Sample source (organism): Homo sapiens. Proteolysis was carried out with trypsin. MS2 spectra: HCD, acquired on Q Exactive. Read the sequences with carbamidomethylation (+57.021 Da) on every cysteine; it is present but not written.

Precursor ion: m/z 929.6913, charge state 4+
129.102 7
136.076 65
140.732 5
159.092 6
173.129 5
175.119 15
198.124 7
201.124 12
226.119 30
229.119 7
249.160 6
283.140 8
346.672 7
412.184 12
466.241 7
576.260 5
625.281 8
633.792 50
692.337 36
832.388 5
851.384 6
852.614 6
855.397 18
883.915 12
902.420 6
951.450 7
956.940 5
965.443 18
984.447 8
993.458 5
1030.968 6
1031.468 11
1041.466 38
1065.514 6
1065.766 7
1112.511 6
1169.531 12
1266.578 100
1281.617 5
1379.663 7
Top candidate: VEGGTW(diox)AVYERPNFAGYMYILPQGEYPEYQR
Match confidence: moderate, 80%
Next best: nothing close
Matched peaks: 136.08 [Imm-Y] | 159.09 [Imm-W] | 175.12 [y1] | 198.12 [internal-PQ-CO] | 201.12 [a2] | 226.12 [internal-PQ] | 229.12 [b2] | 283.14 [internal-PQG] | 346.67 [y5^2] | 412.18 [internal-PQGE] | 466.24 [y3] | 576.26 [y9-H2O^2] | 625.28 [y10-NH3^2] | 633.79 [y10^2] | 692.34 [y5] | 832.39 [b8] | 855.40 [y6] | 883.92 [b16^2] | 956.94 [b17-NH3^2] | 965.44 [b17^2] | 984.45 [y7] | 1030.97 [b18^2] | 1031.47 [b18^2 iso1] | 1041.47 [y8] | 1169.53 [y9] | 1266.58 [y10] | 1379.66 [y11]